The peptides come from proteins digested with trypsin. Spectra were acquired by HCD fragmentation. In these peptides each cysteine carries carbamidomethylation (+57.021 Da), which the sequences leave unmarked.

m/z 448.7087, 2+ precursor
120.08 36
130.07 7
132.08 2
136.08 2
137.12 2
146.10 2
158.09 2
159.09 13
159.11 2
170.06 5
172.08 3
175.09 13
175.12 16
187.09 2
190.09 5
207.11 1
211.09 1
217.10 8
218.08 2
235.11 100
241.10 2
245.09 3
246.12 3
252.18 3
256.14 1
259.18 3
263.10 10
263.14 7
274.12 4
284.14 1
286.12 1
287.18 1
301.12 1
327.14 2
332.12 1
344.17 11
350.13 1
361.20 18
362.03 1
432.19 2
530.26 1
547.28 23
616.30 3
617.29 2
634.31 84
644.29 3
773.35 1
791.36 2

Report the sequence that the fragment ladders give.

Precursor neutral mass is 895.403 Da (m/z 448.7087, charge state 2+).

y series (read from the C-terminus; start 19.018, water plus a proton):
y1 175.12: +156.10 = R
y2 361.20: +186.08 = W
y3 547.28: +186.08 = W
y4 634.31: +87.03 = S
Gap between the last y ion and the whole peptide (MH+): 262.10 = a mass that would fit D + F, or M + M

b ions in order from the N-terminus, measured from a proton (1.007):
b2 263.10: +262.09 = a mass that would fit D + F, or M + M
b3 350.13: +87.03 = S
Spacing between the final b ion and MH+ minus water: 528.27 = a gap of unknown composition

These steps get as far as (262.09 Da)SWWR, leaving the gaps open.

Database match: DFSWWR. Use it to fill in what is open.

262.09: DF, 262.095 by calculation
Peptide mass: 895.398 Da (calculated).

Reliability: very likely
Peak assignments:
immonium F	120.08
y1-NH3	158.09
immonium W	159.09
y1	175.12
a2	235.11
b2-H2O	245.09
int. SW-CO	246.12
b2	263.10
int. SW	274.12
b3-H2O	332.12
y2-NH3	344.17
b3	350.13
y2	361.20
y3-NH3	530.26
y3	547.28
y4-H2O	616.30
y4-NH3	617.29
y4	634.31